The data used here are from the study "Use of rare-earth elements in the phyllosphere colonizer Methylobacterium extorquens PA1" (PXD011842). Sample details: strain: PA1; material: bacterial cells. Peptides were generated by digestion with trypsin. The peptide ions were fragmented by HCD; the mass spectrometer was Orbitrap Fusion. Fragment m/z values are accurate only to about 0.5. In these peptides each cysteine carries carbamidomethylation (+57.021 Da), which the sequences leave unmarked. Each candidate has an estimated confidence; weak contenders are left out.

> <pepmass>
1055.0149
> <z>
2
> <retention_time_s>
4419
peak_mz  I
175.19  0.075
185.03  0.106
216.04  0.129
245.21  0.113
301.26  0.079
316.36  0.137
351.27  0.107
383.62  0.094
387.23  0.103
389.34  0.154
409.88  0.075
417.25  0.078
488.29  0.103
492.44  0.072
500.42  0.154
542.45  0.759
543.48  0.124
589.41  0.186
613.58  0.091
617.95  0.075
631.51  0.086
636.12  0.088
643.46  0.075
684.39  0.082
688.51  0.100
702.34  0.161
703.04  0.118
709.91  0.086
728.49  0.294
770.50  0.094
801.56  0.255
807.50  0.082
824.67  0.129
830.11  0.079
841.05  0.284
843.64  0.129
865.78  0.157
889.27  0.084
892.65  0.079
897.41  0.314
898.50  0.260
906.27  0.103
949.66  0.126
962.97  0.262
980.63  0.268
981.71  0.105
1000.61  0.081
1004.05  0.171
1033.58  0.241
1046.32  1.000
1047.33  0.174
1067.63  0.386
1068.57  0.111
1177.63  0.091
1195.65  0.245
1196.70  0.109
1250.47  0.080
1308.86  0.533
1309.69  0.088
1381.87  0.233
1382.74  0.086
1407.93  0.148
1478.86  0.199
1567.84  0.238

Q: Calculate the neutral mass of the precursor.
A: 2108.015 Da, which is the difference m/z − 1.00728 multiplied by 2.

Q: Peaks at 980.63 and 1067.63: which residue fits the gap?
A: Here the gap is 87.00, a match for serine (S) with its residue mass of 87.03.

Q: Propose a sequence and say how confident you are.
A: IAEDAMAVLQSHDWPGNVR
Certainty: firm
Other possibilities: n/a

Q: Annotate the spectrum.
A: 175.19 = y1; 542.45 = y5; 728.49 = y6; 843.64 = y7; 980.63 = y8; 1067.63 = y9; 1195.65 = y10; 1308.86 = y11; 1407.93 = y12; 1478.86 = y13; 841.05 = y15 2+; 500.42 = b5; 631.51 = b6; 702.34 = b7; 801.56 = b8; 1381.87 = b13; 1567.84 = b14; 684.39 = b7-H2O; 1046.32 = prec-H2O 2+; 543.48 = y5 13C; 981.71 = y8 13C; 1068.57 = y9 13C; 1196.70 = y10 13C; 1309.69 = y11 13C; 1382.74 = b13 13C